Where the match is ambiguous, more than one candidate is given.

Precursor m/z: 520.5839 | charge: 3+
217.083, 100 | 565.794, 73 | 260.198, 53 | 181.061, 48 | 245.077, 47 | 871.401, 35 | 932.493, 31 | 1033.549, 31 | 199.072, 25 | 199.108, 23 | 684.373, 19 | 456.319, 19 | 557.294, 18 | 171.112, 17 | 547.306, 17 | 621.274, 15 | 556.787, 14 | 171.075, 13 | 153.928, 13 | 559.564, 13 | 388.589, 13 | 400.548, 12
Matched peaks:
* 260.198 = y2 +LK
* 547.306 = y5 +TAD
* 684.373 = y6 +H
* 932.493 = y8 +FT
* 1033.549 = y9 +T
* 565.794 = y10^2+ +P
* 245.077 = b2 +DE
* 556.787 = y10-H2O^2+
* 217.083 = a2
* 171.112 = PT-CO internal
* 199.108 = PT internal
* 557.294 = y10-H2O^2+ 13C
Call: DEGGAPTFTHTADLK - 99%
Mods: none
Molecular formula: C67H102N18O25
Explained intensity: 68%
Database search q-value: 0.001
From protein: Protein SEC13 homolog (BV898_00444, A0A1W0XDE9)
Observed mass: 1558.730 Da

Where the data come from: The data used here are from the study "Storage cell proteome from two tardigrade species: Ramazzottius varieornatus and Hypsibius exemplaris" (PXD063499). The study covers Ramazzottius varieornatus and Hypsibius exemplaris. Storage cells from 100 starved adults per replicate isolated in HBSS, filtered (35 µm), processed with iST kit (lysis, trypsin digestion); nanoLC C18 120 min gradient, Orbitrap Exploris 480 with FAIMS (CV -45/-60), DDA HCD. The sample: material: storage cells; treatment: starved 48 h. enzyme=trypsin. Mass spectrometer: Orbitrap Exploris 480. Fragmentation method: HCD.